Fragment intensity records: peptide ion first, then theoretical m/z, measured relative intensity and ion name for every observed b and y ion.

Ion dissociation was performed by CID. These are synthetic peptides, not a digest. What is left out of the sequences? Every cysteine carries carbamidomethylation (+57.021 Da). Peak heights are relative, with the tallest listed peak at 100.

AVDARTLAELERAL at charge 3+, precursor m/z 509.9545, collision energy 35
171.113	4	b2
203.139	1	y2
257.143	1	b5++
286.140	1	b3
301.187	4	y5++
307.666	1	b6++
357.177	1	b4
359.240	4	y3
364.208	4	b7++
365.708	2	y6++
399.727	4	b8++
401.227	6	y7++
457.769	2	y8++
464.248	9	b9++
488.283	31	y4
513.278	1	b5
520.790	3	b10++
585.312	3	b11++
586.343	2	y10++
601.367	10	y5
614.326	2	b6
621.862	6	y11++
663.362	7	b12++
679.375	100	y12++
698.881	12	b13++
727.410	3	b7
728.910	2	y13++
730.409	6	y6
798.447	4	b8
801.446	5	y7
914.531	1	y8
927.489	4	b9
1015.578	1	y9
1040.573	1	b10

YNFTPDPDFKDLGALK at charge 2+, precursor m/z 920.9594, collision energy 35
260.197	1	y2
278.114	7	b2
331.234	1	y3
388.255	3	y4
425.182	12	b3
446.269	1	y8++
501.340	18	y5
503.782	1	y9++
526.230	21	b4
552.308	14	y10++
609.822	2	y11++
613.280	2	b10++
616.366	5	y6
623.282	1	b5
658.348	20	y12++
708.872	19	y13++
727.335	1	b12++
738.309	16	b6
744.461	3	y7
755.846	1	b13++
782.406	23	y14++
791.365	3	b14++
835.362	1	b7
839.428	8	y15++
847.907	5	b15++
891.530	20	y8
950.389	4	b8
1006.557	1	y9
1097.457	1	b9
1103.609	100	y10
1218.636	5	y11
1225.552	2	b10
1315.689	96	y12
1340.579	20	b11
1416.737	8	y13
1453.663	4	b12
1510.685	1	b13
1563.805	3	y14
1581.722	4	b14
1677.848	1	y15
1694.806	3	b15

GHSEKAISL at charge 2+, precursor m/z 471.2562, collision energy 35
195.088	57	b2
219.134	39	y2
282.120	8	b3
305.651	1	b6++
330.700	1	y6++
332.218	3	y3
362.193	23	b7++
374.216	6	y7++
403.255	2	y4
405.709	38	b8++
411.162	4	b4
442.745	15	y8++
531.350	5	y5
539.257	4	b5
610.294	6	b6
660.393	25	y6
723.378	54	b7
747.425	100	y7
810.410	6	b8

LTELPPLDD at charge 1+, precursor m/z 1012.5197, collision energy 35
344.182	1	b3
362.156	1	y3
457.266	1	b4
459.209	5	y4
554.318	2	b5
556.261	100	y5
651.371	1	b6
669.345	10	y6
764.455	7	b7
798.388	1	y7
879.482	12	b8
899.436	1	y8

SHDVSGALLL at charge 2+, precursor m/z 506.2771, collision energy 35
225.098	1	b2
245.186	8	y2
292.127	1	b6++
327.646	1	b7++
340.125	1	b3
358.270	2	y3
384.188	11	b8++
429.307	1	y4
439.194	2	b4
440.730	100	b9++
462.761	1	y9++
486.329	1	y5
526.226	1	b5
573.361	1	y6
583.247	1	b6
654.284	4	b7
672.429	1	y7
767.368	32	b8
787.456	1	y8
880.452	9	b9
924.515	1	y9

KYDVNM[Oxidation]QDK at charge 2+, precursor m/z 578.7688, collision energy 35
262.140	8	y2
269.121	1	y4++
292.166	16	b2
326.142	1	y5++
375.676	1	y6++
384.173	2	b6++
390.198	9	y3
407.193	30	b3
433.190	3	y7++
506.261	11	b4
514.721	17	y8++
537.234	17	y4
620.304	6	b5
651.277	26	y5
750.345	53	y6
767.339	2	b6
865.372	60	y7
895.398	5	b7
1010.425	27	b8
1028.435	100	y8

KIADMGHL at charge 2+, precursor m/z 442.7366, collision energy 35
132.102	1	y1
229.115	1	y4++
242.186	8	b2
269.161	11	y2
280.149	1	b5++
286.628	1	y5++
313.223	3	b3
322.147	1	y6++
326.182	13	y3
377.189	70	b7++
428.250	30	b4
457.223	40	y4
559.291	3	b5
572.250	15	y5
616.312	11	b6
643.287	100	y6
753.371	13	b7
756.371	73	y7

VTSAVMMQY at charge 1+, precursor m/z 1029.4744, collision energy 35
288.155	1	b3
310.140	1	y2
359.193	3	b4
441.180	5	y3
458.261	9	b5
572.221	17	y4
589.301	29	b6
671.289	7	y5
720.342	42	b7
742.326	3	y6
829.358	9	y7
848.400	100	b8
930.406	1	y8

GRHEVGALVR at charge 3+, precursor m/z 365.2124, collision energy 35
175.119	4	y1
176.098	3	b3++
194.139	2	y3++
214.130	2	b2
240.619	25	b4++
258.169	2	y5++
274.187	15	y2
290.154	85	b5++
307.703	6	y6++
318.664	17	b6++
351.189	14	b3
354.183	23	b7++
372.224	1	y7++
387.271	28	y3
410.725	8	b8++
440.754	2	y8++
458.309	13	y4
460.259	2	b9++
480.231	29	b4
515.330	100	y5
579.300	5	b5
614.398	8	y6
636.321	2	b6
707.358	2	b7
743.441	1	y7
820.442	1	b8
919.511	1	b9

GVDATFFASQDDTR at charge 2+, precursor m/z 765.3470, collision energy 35
272.124	2	b3
276.167	12	y2
343.161	3	b4
391.194	5	y3
444.209	9	b5
470.212	1	y8++
506.221	23	y4
543.746	1	y9++
591.277	15	b6
594.270	1	y10++
629.789	3	y11++
634.279	24	y5
687.302	6	y12++
721.311	100	y6
736.836	3	y13++
738.346	24	b7
792.348	77	y7
809.383	32	b8
896.415	11	b9
939.417	89	y8
1024.473	13	b10
1086.485	46	y9
1139.500	5	b11
1187.533	18	y10
1254.527	8	b12
1258.570	3	y11
1355.575	4	b13
1373.597	2	y12

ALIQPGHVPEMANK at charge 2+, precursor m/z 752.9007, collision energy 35
261.156	3	y2
298.213	7	b3
332.193	2	y3
359.206	1	b7++
426.271	8	b4
457.266	1	b9++
463.232	7	y8++
463.233	7	y4
523.324	2	b5
540.269	13	y10++
580.345	3	b6
587.308	4	b11++
592.276	2	y5
604.298	8	y11++
660.840	18	y12++
689.329	55	y6
717.382	17	y13++
717.404	17	b7
788.397	9	y7
816.473	32	b8
913.525	1	b9
925.456	4	y8
982.477	5	y9
1042.568	8	b10
1079.530	100	y10
1173.609	5	b11
1207.589	2	y11
1244.646	7	b12
1320.673	2	y12
1358.688	3	b13